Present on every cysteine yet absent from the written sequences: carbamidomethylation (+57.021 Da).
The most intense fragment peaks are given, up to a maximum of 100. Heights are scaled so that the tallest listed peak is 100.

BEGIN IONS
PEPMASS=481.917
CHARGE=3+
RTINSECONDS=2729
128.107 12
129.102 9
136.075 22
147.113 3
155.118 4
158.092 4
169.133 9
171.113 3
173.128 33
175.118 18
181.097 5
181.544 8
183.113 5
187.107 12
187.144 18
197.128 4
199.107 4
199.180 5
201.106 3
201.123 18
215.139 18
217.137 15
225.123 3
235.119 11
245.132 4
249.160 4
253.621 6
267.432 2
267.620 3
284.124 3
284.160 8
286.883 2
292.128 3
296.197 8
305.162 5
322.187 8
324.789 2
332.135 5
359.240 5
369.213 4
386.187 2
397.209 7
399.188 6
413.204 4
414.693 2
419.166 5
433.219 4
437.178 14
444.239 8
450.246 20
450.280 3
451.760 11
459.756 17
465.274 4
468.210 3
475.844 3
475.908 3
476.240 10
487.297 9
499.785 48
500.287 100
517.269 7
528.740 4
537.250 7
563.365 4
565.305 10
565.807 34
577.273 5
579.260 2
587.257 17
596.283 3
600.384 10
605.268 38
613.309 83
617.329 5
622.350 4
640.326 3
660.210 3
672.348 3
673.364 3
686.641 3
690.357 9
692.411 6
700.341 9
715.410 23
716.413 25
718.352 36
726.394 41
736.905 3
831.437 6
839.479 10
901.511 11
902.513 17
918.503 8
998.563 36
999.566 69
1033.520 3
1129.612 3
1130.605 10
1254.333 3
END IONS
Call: HPDSPALLYQFR
ID confidence: very high
Molecular formula: C67H98N18O18
Theoretical neutral mass: 1442.7306 Da
Bond coverage: 9 of 11
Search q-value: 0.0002
Protein: Actin-related protein 8 (ACTR8, Q9H981)
Location: 369-380
Measured neutral mass: 1442.729 Da
Stretches of unproven order: H1-P2, D3-S4
Fragment annotation: 613.31: y4, 726.39: y5, 605.27: b6, 718.35: b7, 136.08: immonium Y, 450.25: y3, 175.12: y1, 587.26: b6-18, 437.18: b4, 235.12: b2, 476.24: precursor-17^3, 839.48: y6, 700.34: b7-18, 690.36: a7, 322.19: y2, 831.44: b8, 419.17: b4-18, 305.16: y2-17, 332.14: b3-18, 577.27: a6, 158.09: y1-17, 369.21: SPAL internal, 433.22: y3-17, 468.21: PDSPA internal, 267.62: b5^2, 596.28: y4-17

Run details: The material is from Homo sapiens. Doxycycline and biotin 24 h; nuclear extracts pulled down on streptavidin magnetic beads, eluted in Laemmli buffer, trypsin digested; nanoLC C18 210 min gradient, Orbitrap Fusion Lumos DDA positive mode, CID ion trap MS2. The sample: strain: JVM2; material: nuclear protein extract; genotype: BioID2 only (control); treatment: doxycycline 0.1 ug/mL and biotin 50 uM; time: 24 h; extract: streptavidin pull-down of biotinylated proteins. Enzyme used for proteolysis: trypsin. Acquisition: HCD on Orbitrap Fusion Lumos.